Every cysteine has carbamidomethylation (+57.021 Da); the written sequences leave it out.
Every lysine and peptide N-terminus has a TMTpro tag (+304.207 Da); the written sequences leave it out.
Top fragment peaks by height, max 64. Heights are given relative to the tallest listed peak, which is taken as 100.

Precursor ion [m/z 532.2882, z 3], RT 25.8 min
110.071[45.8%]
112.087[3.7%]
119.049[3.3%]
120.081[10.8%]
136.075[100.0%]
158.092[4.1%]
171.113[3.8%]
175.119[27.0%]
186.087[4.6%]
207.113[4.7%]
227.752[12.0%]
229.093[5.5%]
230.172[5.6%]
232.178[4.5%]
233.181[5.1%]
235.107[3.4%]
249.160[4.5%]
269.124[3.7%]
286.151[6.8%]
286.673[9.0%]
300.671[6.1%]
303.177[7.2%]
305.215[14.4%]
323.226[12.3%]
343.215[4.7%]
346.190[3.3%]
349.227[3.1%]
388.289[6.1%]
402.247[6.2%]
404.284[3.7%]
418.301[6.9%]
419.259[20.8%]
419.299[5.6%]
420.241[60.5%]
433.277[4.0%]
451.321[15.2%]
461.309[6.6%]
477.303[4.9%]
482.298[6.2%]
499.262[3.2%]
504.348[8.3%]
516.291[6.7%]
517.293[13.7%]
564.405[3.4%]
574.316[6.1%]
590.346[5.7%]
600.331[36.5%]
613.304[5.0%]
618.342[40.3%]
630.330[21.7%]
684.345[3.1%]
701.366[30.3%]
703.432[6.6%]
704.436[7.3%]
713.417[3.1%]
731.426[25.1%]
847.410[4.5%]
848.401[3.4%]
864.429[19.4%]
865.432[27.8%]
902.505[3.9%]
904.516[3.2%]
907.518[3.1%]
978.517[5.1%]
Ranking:
#1 DPTLYANNVQR (99%)
Molecular formula: C63[13C]7H112N18[15N]2O22
Calculated mass: 1593.8436 Da
Precursor mass error: -0.5 ppm
Matched intensity: 62%
Backbone bonds with an ion: 10 of 10
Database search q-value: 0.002
Protein: Lysophospholipid acyltransferase LPCAT4 (LPCAT4, Q643R3)
Position in protein: 281-291
Measured neutral mass: 1593.843 Da
Fragment assignments:
| m/z | ion |
|---|---|
| 112.087 | immonium R-NH3 |
| 136.075 | immonium Y |
| 158.092 | y1-NH3 |
| 175.119 | y1 |
| 186.087 | internal AN |
| 207.113 | internal YA-CO |
| 229.093 | internal NN |
| 235.107 | internal YA |
| 286.151 | y2-NH3 |
| 303.177 | y2 |
| 305.215 | whole tag |
| 402.247 | y3 |
| 420.241 | b1 |
| 499.262 | y4-NH3 |
| 516.291 | y4 |
| 517.293 | b2 |
| 590.346 | a3 |
| 600.331 | b3-H2O |
| 613.304 | y5-NH3 |
| 618.342 | b3 |
| 630.330 | y5 |
| 684.345 | y6-NH3 |
| 701.366 | y6 |
| 703.432 | a4 |
| 713.417 | b4-H2O |
| 731.426 | b4 |
| 847.410 | y7-NH3 |
| 864.429 | y7 |

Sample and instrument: The sample under study is from Homo sapiens. Experimental condition: material: cells. Proteins were proteolysed with trypsin. The fragmentation method was HCD.